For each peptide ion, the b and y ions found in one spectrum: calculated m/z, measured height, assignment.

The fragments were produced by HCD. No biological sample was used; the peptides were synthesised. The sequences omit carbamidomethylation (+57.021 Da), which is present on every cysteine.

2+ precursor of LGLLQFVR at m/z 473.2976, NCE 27
171.113	26	b(2)
175.119	21	y(1)
284.197	53	b(3)
421.256	25	y(3)
549.314	100	y(4)
662.398	91	y(5)
775.482	15	y(6)
832.504	80	y(7)

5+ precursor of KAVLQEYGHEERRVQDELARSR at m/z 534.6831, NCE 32
175.119	31	y(1)
200.139	24	b(2)
262.151	6	y(2)
270.679	2	b(5)++
299.208	17	b(3)
301.690	47	y(5)++
366.212	85	y(6)++
410.562	4	y(10)+++
412.292	9	b(4)
423.725	2	y(7)++
462.596	27	y(11)+++
505.610	17	y(12)+++
532.946	2	b(13)+++
537.289	12	y(9)++
548.624	8	y(13)+++
578.293	3	b(10)++
594.310	99	y(14)+++
608.655	4	b(15)+++
613.317	25	y(15)+++
646.998	4	b(16)+++
667.672	35	y(16)+++
669.393	8	b(6)
693.390	6	y(11)++
710.686	52	y(17)+++
731.416	6	y(6)
753.372	97	y(18)+++
791.067	100	y(19)+++

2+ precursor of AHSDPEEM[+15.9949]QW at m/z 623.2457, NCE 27
205.097	58	y(1)
209.103	38	b(2)
296.135	8	b(3)
319.132	3	b(6)++
333.156	33	y(2)
383.654	13	b(7)++
411.162	55	b(4)
457.171	42	b(8)++
480.191	26	y(3)
508.215	4	b(5)
521.201	13	b(9)++
637.258	56	b(6)
766.300	100	b(7)
835.329	13	y(6)
913.336	87	b(8)
1041.394	97	b(9)

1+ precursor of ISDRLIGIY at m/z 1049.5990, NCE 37
182.081	28	y(1)
201.123	27	b(2)
316.150	9	b(3)
472.251	100	b(4)
585.336	17	b(5)
698.420	11	b(6)
734.456	68	y(6)
755.441	37	b(7)
868.525	28	b(8)

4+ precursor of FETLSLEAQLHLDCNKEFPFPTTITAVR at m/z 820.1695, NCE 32
175.119	31	y(1)
277.118	94	b(2)
378.166	38	b(3)
429.756	23	y(8)++
446.272	11	y(4)
551.816	12	y(10)++
559.356	8	y(5)
625.351	17	y(11)++
660.404	13	y(6)
670.344	6	y(17)+++
691.366	8	b(6)
753.919	6	y(13)++
761.452	12	y(7)
810.941	7	y(14)++
829.398	8	b(14)++
858.504	92	y(8)
873.425	9	b(22)+++
890.956	9	y(15)++
900.799	9	y(23)+++
929.809	16	y(24)+++
948.470	11	y(16)++
967.504	10	y(25)+++
978.484	13	b(25)+++
1001.187	16	y(26)+++
1005.012	10	y(17)++
1005.573	27	y(9)
1073.541	23	y(18)++
1102.625	100	y(10)
1229.631	9	y(21)++
1249.694	19	y(11)
1378.737	11	y(12)

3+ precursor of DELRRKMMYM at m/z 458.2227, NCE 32
150.058	100	y(1)
245.077	8	b(2)
313.122	16	y(2)
399.733	15	b(6)++
465.253	30	b(7)++
508.254	6	y(7)++
530.773	65	b(8)++
564.796	4	y(8)++
612.305	62	b(9)++
670.363	6	b(5)

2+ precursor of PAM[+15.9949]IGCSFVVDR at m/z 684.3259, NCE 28
169.097	28	b(2)
175.119	22	y(1)
316.133	73	b(3)
389.214	13	y(3)
429.217	24	b(4)
486.238	6	b(5)
488.283	11	y(4)
600.281	23	y(10)++
635.800	9	y(11)++
722.383	17	y(6)
882.414	24	y(7)
939.435	100	y(8)
1052.519	49	y(9)
1199.555	14	y(10)

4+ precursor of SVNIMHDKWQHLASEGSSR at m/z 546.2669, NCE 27
175.119	1	y(1)
187.108	12	b(2)
262.151	1	y(2)
301.151	3	b(3)
349.183	1	y(3)
406.204	6	y(4)
414.235	1	b(4)
463.232	1	b(8)++
472.233	2	y(9)++
497.250	1	b(12)+++
520.930	1	b(13)+++
535.247	2	y(5)
536.263	1	y(10)++
590.278	13	y(15)+++
592.954	1	b(15)+++
622.279	10	y(6)
627.972	8	y(16)+++
665.987	100	y(17)+++
669.983	2	b(18)+++
688.830	4	b(11)++
693.316	15	y(7)
699.009	4	y(18)+++
745.372	1	b(12)++
750.863	3	y(13)++
780.891	2	b(13)++
806.400	3	y(8)
819.393	6	y(14)++
824.407	1	b(14)++
884.913	9	y(15)++
943.459	1	y(9)

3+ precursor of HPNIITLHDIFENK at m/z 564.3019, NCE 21
147.113	10	y(1)
235.119	35	b(2)
261.156	56	y(2)
288.169	2	b(5)++
338.692	4	b(6)++
390.198	3	y(3)
451.722	38	y(7)++
462.246	5	b(4)
463.764	34	b(8)++
508.264	8	y(8)++
521.277	35	b(9)++
537.267	12	y(4)
575.330	4	b(5)
577.819	22	b(10)++
615.330	5	y(10)++
650.351	14	y(5)
651.354	15	b(11)++
671.872	3	y(11)++
676.378	7	b(6)
715.875	54	b(12)++
728.893	30	y(12)++
765.378	31	y(6)
772.896	10	b(13)++
777.420	100	y(13)++
789.462	16	b(7)
902.437	12	y(7)
1015.521	2	y(8)
1116.568	3	y(9)

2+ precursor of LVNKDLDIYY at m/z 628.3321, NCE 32
182.081	100	y(1)
213.160	20	b(2)
327.203	8	b(3)
342.208	6	b(6)++
345.145	98	y(2)
399.721	10	b(7)++
455.298	11	b(4)
456.263	1	b(8)++
458.229	2	y(3)
570.325	25	b(5)
683.409	27	b(6)
686.340	2	y(5)
798.436	100	b(7)
911.520	65	b(8)
929.461	2	y(7)
1043.504	8	y(8)
1074.583	7	b(9)
1142.573	1	y(9)

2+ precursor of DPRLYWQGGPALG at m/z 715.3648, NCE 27
189.123	36	y(2)
357.213	31	y(4)
369.188	8	b(3)
414.235	9	y(5)
471.256	14	y(6)
482.272	7	b(4)
537.262	43	b(9)++
585.788	54	b(10)++
599.315	15	y(7)
621.307	100	b(11)++
645.336	17	b(5)
677.849	40	b(12)++
785.394	9	y(8)
831.415	16	b(6)
959.473	43	b(7)
1016.495	15	b(8)
1073.516	64	b(9)
1241.606	67	b(11)